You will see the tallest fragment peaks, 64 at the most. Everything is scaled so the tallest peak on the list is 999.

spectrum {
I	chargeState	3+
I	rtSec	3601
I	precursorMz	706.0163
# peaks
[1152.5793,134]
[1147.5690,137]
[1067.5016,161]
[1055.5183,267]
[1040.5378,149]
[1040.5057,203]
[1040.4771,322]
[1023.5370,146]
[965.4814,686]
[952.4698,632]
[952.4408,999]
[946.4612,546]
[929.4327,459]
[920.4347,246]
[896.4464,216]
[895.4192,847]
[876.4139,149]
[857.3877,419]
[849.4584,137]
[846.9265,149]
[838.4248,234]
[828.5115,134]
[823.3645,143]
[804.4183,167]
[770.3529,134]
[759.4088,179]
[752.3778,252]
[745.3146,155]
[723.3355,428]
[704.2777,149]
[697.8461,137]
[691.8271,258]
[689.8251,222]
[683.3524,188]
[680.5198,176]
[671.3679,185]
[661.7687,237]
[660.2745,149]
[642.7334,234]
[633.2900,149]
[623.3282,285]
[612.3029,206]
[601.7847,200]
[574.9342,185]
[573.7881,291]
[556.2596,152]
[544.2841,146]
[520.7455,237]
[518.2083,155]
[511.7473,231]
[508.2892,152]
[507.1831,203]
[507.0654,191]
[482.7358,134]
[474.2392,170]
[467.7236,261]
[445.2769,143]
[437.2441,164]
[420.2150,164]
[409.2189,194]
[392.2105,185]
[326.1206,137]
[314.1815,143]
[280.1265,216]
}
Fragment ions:
mz,ion
437.24,y3 +YVR
508.29,y4 +A
895.42,y8
952.44,y9 +G
1152.58,y11 +LS
612.30,y12²⁺ +A
723.34,b7
467.72,y9-H2O²⁺
846.93,y17-NH3²⁺
876.41,b9-NH3
946.46,b10-H2O
1147.57,b12-NH3
First choice: TGFTTTNGIALSGGSENAYVR (prob. 90%)
Theoretical neutral mass: 2115.0233 Da | Error: +1.8 ppm | Share of listed intensity explained: 27% | Bond coverage: 7 of 20 | Source protein: TonB-linked outer membrane protein, SusC/RagA family (SAMN05444388_10231, A0A1M5IDF3) | Location: 335-355

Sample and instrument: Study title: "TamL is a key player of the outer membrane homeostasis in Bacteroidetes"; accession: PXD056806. The sample was obtained from Flavobacterium johnsoniae. Sample details: medium: CYE medium. Proteolysis: trypsin. The instrument in this experiment was timsTOF Pro.